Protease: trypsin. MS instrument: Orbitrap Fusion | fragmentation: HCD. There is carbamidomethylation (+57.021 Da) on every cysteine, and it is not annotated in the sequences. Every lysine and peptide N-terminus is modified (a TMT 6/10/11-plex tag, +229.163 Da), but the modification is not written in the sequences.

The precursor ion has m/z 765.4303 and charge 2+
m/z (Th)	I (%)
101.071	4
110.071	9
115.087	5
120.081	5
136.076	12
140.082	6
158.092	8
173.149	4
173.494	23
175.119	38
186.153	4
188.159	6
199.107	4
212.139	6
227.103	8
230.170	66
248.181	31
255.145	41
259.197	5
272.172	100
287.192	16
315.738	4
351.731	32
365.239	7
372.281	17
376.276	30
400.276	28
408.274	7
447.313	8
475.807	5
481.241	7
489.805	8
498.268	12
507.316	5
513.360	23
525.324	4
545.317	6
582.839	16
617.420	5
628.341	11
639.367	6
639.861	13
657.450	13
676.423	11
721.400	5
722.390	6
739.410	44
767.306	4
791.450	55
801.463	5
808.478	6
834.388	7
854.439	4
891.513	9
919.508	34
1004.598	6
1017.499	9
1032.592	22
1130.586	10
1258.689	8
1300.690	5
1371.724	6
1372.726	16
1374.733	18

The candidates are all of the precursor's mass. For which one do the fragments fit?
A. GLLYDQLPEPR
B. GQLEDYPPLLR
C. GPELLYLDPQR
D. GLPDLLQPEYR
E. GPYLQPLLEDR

Choice A (GLLYDQLPEPR). Ion matches (b and y): 15 for A, 2 for B, 3 for C, 4 for D and 2 for E.

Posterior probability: 99%
Peak annotations:
ion	m/z
imm. Q	101.071
imm. Y	136.076
y1-NH3	158.092
y1	175.119
internal-PE-CO	199.107
internal-PE	227.103
cleaved tag	230.170
y2-NH3	255.145
a1	259.197
y2	272.172
b1	287.192
a2	372.281
b2	400.276
y4-NH3	481.241
y4	498.268
b3	513.360
b4	676.423
y6-H2O	721.400
y6-NH3	722.390
y6	739.410
b5	791.450
y7	854.439
a6	891.513
b6	919.508
a7	1004.598
y8	1017.499
b7	1032.592
y9	1130.586
b9	1258.689